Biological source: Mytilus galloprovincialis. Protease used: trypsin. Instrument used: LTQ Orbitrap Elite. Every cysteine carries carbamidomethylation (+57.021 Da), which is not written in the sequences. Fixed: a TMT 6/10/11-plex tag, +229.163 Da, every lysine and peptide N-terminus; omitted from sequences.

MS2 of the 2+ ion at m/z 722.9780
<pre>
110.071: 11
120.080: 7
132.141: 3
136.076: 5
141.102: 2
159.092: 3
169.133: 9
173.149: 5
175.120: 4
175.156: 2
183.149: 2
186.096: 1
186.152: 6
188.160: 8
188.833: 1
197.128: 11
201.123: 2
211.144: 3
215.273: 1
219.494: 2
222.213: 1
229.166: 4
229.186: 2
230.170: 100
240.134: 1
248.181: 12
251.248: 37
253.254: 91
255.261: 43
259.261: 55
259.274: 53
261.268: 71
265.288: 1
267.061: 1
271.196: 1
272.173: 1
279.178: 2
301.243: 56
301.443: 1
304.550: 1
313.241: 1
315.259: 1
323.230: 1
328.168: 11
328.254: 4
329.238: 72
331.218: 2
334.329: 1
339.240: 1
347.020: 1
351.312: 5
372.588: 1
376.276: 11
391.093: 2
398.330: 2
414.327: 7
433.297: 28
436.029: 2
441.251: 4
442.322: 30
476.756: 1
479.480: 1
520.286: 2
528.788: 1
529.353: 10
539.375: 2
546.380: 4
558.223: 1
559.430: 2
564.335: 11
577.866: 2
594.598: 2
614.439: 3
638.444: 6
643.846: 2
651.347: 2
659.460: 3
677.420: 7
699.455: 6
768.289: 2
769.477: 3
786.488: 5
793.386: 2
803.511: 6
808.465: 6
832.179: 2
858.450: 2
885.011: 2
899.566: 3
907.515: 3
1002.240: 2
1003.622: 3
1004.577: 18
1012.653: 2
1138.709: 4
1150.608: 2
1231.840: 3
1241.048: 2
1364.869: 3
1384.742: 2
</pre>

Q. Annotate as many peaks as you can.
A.
- cleaved tag, 230.170
- a1+, 301.243
- b1+, 329.238
- y1+, 376.276
- a2+, 414.327
- y2+, 433.297
- b2+, 442.322
- b3+, 529.353
- y3+, 546.380
- y4+, 659.460
- b5+, 699.455
- b6+, 786.488
- y6+, 803.511
- b7+, 899.566
- y8+, 1003.622
- b8+, 1012.653

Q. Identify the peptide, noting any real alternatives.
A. VISIGSLIGK, 99%
Likely interfering peptide: VIPVMLMGK/2 at m/z 723.45, with b3+ 539.375, y3+ 564.335, b4+ 638.444, y4+ 677.420, b5+ 769.477, y7+ 1004.577